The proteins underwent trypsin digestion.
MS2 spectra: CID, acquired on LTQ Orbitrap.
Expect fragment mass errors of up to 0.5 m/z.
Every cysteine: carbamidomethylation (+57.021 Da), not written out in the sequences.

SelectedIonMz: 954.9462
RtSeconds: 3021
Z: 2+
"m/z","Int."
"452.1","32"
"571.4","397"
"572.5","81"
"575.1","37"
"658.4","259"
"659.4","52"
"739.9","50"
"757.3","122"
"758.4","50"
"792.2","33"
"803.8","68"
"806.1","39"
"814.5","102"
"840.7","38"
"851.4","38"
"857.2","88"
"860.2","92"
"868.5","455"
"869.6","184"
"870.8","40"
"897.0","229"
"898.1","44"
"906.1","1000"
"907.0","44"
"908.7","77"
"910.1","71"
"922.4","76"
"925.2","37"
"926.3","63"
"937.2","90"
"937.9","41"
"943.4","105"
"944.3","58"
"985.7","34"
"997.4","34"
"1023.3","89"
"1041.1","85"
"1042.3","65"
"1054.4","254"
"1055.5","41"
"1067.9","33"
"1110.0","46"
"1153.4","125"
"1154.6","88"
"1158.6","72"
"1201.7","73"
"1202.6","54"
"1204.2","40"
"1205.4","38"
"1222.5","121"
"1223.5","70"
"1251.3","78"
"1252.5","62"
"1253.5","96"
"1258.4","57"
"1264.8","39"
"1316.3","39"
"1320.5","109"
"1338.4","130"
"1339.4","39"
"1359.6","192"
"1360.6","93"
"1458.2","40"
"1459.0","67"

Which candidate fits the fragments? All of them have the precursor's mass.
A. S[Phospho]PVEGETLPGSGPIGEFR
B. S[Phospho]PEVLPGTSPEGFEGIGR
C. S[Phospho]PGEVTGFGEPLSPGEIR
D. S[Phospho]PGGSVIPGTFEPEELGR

S[Phospho]PGEVTGFGEPLSPGEIR, choice C. Matches (b and y ions) = 2 for A, 2 for B, 12 for C and 0 for D.

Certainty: secure, 99%
Peak assignments:
571.4  y5
658.4  y6
868.5  y8
997.4  y9
1054.4  y10
1359.6  y13
1041.1  b10
1251.3  b12
1338.4  b13
851.4  y8-NH3
452.1  b5-H3PO4
757.3  b8-H3PO4
943.4  b10-H3PO4
1023.3  b10-H2O
1153.4  b12-H3PO4
1320.5  b13-H2O
906.1  p-H3PO4++
572.5  y5 iso1
659.4  y6 iso1
758.4  b8-H3PO4 iso1
869.6  y8 iso1
944.3  b10-H3PO4 iso1
1042.3  b10 iso1
1055.5  y10 iso1
1154.6  b12-H3PO4 iso1
1252.5  b12 iso1
1339.4  b13 iso1
1360.6  y13 iso1